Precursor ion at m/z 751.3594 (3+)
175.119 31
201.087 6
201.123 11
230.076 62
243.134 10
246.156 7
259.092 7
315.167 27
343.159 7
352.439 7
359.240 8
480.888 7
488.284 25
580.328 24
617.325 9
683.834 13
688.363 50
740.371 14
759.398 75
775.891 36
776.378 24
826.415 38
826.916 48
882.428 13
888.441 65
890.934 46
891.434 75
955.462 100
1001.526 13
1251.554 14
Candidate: unassigned
Precursor neutral mass: 2251.056 Da

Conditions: organism=Pseudomonas aeruginosa PAO1. Digestion enzyme: trypsin. Mass spectrometer: Q Exactive.